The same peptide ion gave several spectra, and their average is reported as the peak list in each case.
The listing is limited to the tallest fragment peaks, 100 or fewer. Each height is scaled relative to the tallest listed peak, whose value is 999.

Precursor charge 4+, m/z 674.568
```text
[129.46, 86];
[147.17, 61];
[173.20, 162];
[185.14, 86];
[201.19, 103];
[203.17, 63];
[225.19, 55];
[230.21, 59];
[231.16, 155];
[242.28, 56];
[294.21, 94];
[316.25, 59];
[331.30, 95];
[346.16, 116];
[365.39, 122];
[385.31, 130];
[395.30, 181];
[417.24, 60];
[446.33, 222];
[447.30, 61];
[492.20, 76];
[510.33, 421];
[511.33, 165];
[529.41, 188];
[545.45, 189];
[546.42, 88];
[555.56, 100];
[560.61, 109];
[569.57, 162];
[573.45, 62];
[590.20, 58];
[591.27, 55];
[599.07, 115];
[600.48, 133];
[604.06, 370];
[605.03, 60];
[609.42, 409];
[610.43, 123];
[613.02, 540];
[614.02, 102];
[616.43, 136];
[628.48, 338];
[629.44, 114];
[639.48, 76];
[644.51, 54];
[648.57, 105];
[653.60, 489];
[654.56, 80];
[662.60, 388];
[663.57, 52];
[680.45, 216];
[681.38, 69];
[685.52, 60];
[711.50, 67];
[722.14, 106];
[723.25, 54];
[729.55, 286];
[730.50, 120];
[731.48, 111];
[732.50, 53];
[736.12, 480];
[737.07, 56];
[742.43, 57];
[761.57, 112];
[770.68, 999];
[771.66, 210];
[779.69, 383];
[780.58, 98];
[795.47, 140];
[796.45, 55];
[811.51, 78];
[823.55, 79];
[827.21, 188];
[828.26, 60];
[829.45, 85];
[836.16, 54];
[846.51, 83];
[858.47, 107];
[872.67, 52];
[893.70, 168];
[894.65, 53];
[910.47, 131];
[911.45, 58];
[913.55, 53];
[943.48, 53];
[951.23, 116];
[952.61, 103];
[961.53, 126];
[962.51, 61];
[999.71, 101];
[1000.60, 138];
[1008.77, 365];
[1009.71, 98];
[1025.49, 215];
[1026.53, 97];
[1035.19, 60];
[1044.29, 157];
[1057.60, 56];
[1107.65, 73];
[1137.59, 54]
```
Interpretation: RIDGSVTPSSHSVFSIDDDAVDTM[Oxidation]K (almost certain)
Modified residues: oxidation on M24
Elemental formula: C112H179N31O44S
Monoisotopic mass: 2694.2443 Da
Order not fixed by the main ion series: R1-D3, G4-S5, P8-S9
Annotated peaks:
- 770.68: b_15-H2O++
- 613.02: b_12++
- 653.60: b_13-H2O++
- 736.12: b_14++
- 510.33: y_4+
- 609.42: y_5+
- 662.60: b_13++
- 779.69: b_15++
- 604.06: b_12-H2O++
- 1008.77: b_19++
- 628.48: b_6+
- 729.55: b_7+
- 680.45: y_6+
- 1025.49: y_9+
- 827.21: b_16-H2O++
- 529.41: b_5+
- 395.30: y_3+
- 893.70: b_17++
- 569.57: b_11++
- 1044.29: b_20++
- 795.47: y_7+
- 1000.60: b_10+
- 600.48: a_6+
- 910.47: y_8+
- 385.31: b_3+
- 365.39: b_7++
- 730.50: b_7+ isotope
- 951.23: b_18++
- 629.44: b_6+ isotope
- 999.71: b_19-H2O++
- 1026.53: y_9+ isotope
- 294.21: y_2+
- 681.38: y_6+ isotope
- 711.50: b_7-H2O+
- 147.17: y_1+
- 911.45: y_8+ isotope
- 242.28: a_2+
- 796.45: y_7+ isotope
- 1137.59: b_11+
- 836.16: b_16++
- 913.55: b_9+

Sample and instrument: Taxon: Zea mays. Fragmented by HCD. Fragment masses are of low resolution, good to about 0.5 m/z.